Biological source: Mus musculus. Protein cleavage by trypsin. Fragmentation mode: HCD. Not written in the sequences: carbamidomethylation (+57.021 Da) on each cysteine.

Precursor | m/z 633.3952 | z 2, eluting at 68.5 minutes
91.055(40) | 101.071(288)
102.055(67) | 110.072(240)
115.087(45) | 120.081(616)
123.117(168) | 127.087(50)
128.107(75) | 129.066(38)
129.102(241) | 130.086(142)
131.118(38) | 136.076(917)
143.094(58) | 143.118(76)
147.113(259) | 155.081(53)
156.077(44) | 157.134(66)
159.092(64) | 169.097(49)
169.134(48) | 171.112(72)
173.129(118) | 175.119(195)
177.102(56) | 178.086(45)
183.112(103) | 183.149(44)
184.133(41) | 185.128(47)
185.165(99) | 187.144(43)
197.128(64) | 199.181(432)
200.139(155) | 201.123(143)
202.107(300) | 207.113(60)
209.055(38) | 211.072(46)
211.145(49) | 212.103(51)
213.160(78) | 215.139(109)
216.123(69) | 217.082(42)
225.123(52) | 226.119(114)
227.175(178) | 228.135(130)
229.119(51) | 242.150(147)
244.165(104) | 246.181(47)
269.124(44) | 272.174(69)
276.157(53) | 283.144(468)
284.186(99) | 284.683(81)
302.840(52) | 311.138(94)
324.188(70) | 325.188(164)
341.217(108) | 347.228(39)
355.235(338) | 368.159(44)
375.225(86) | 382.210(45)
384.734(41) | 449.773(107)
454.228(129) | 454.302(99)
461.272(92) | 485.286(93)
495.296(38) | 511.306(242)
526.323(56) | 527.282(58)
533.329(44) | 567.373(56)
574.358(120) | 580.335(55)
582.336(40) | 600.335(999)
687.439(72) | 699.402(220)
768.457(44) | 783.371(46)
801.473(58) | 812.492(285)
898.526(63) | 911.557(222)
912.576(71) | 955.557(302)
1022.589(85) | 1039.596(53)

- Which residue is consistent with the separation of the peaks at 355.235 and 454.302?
  The match is valine (V): gap 99.067, residue mass 99.068.

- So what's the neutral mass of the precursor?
  In daltons, 1264.776, from (m/z − 1.00728) × 2.

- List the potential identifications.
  {"LLQVLVPQVEK": "99%"}

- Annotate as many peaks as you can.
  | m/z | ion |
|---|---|
| 147.113 | y1 |
| 276.157 | y2 |
| 375.225 | y3 |
| 600.335 | y5 |
| 699.402 | y6 |
| 812.492 | y7 |
| 911.557 | y8 |
| 227.175 | b2 |
| 355.235 | b3 |
| 454.302 | b4 |
| 129.102 | y1-H2O |
| 130.086 | y1-NH3 |
| 1022.589 | y9-NH3 |
| 511.306 | y9-H2O^2 |
| 199.181 | a2 |
| 325.188 | int VPQ |
| 341.217 | int LQV |
| 454.228 | int PQVE |
| 101.071 | immonium Q |
| 102.055 | immonium E |

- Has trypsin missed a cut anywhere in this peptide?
  No site was missed.

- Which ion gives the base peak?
  The ion at m/z 600.335 is y5, corresponding to the last 5 residues (PQVEK), charge 1+.

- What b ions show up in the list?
  b2, b3 and b4.

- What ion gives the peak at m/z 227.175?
  That peak, m/z 227.175, is b2: the first 2 residues (LL), charge 1+.